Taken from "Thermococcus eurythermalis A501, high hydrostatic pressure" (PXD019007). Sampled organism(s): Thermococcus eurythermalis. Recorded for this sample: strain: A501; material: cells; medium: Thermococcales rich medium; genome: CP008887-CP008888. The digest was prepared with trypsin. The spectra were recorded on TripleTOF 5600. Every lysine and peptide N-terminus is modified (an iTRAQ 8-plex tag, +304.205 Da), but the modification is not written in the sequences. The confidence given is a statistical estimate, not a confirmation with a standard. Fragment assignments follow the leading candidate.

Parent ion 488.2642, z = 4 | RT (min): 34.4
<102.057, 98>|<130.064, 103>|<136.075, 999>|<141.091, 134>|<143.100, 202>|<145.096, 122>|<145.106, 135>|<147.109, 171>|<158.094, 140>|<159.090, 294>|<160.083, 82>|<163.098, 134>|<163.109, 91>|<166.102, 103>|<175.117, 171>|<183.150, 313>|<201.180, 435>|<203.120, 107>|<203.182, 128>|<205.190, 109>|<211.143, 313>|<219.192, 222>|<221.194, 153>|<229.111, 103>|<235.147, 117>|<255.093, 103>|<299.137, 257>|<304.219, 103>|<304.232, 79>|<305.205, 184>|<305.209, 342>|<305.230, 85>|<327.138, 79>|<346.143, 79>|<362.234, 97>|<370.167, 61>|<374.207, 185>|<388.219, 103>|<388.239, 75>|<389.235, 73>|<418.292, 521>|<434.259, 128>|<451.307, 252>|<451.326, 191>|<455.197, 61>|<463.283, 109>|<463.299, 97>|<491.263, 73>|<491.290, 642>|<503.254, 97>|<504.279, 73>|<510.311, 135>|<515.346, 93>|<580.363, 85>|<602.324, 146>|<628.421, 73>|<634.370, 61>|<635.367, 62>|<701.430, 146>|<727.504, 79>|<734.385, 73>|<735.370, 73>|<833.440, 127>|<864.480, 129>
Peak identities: 451.326 (y1), 580.363 (y2), 491.290 (b1), 701.430 (b3), 864.480 (b4), 463.299 (a1), 374.207 (internal-PIY), 102.057 (immonium E), 136.075 (immonium Y), 159.090 (immonium W)
Best hit: WPIYYVDEEK, near certain
Formula: C79[13C]14H136N18[15N]2O25 | Mass error: -6.1 ppm | Intensity explained: 28% | Organism: Thermococcus eurythermalis | Observed mass: 1949.028 Da | Residues the ladder does not order: P2-I3, Y5-E8